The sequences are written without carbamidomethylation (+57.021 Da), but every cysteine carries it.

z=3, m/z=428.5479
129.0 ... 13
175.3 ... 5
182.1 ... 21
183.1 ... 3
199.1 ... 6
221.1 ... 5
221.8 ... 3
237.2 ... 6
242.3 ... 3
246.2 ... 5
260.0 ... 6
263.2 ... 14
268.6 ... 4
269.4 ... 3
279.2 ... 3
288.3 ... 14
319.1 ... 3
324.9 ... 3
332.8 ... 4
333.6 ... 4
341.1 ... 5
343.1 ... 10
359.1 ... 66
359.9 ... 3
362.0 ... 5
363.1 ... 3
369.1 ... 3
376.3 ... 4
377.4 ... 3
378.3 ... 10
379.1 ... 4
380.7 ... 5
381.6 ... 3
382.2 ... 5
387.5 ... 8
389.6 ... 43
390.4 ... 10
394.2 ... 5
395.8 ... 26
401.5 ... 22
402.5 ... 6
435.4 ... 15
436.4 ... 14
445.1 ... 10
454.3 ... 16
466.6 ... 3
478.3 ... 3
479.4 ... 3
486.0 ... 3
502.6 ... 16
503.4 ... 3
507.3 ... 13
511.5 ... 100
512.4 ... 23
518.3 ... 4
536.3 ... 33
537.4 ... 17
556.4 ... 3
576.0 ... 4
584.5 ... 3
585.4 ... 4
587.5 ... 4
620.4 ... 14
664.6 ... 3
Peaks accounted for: 175.3 is y1; 288.3 is y2; 435.4 is y3; 536.3 is y4; 664.6 is y5; 389.6 is y6^2+; 511.5 is y8^2+; 263.2 is b2; 378.3 is b3; 507.3 is b4; 620.4 is b5; 445.1 is y7-H2O^2+; 502.6 is y8-H2O^2+
Best match: DM(ox)DELKTFLR
P(correct): 99%
Elemental formula: C55H90N14O19S | Precursor mass error: -0.7 ppm | Cleavages seen: 8 of 9 | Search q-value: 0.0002 | Protein match: Thioredoxin domain-containing protein 8 (TXNDC8, A0A8D0J108) | Measured neutral mass: 1282.622 Da | Stretches of unproven order: D1-M2

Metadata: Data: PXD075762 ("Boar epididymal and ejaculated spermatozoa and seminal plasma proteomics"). This sample is of Sus scrofa domesticus origin. The sample: strain: Pietrain; material: epididymal spermatozoa; health: mature fertile; fraction: gel band 18; extract: SDS extraction, SDS-PAGE in-gel tryptic digest. The enzyme used for digestion was trypsin. Note that the data were acquired on LTQ Orbitrap Velos with CID fragmentation. The fragment scans are low resolution (about ±0.5 m/z).